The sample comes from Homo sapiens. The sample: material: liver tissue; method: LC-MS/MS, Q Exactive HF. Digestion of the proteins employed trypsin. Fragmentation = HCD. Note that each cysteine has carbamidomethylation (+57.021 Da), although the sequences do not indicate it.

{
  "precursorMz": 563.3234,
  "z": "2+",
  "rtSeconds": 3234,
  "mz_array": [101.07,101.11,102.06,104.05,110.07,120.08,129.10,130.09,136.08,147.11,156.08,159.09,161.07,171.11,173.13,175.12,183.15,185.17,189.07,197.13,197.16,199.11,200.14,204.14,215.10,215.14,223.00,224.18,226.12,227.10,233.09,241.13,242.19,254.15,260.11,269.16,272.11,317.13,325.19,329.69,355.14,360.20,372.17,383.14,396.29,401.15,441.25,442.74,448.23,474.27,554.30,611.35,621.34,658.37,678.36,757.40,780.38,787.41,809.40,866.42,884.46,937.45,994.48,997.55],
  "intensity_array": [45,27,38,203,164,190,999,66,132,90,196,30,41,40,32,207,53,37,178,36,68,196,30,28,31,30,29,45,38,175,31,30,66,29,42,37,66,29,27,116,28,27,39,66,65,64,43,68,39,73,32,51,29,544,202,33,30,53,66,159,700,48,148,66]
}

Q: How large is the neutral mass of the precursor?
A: Mass (neutral) 1124.632 Da, computed as (m/z − 1.00728) × 2.

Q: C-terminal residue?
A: Arginine (R)

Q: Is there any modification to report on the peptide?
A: No, none.

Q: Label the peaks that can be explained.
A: 175.12: y1 +R | 448.23: y3 +SW | 658.37: y5 +PL | 329.69: y5^2 | 787.41: y6 +E | 884.46: y7 +P | 442.74: y7^2 | 997.55: y8 +L | 242.19: b2 +KL | 224.18: b2-H2O | 101.11: a1 | 102.06: Imm-E | 159.09: Imm-W

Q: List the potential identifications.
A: KLPEPLSWR, probability 99%

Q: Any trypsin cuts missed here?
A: missed=1; after K1.

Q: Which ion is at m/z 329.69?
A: m/z: 329.69 | Ion: y5^2 | Description: the last 5 residues (PLSWR), charge 2+

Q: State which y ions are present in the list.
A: y1, y3, y5, y6, y7 and y8.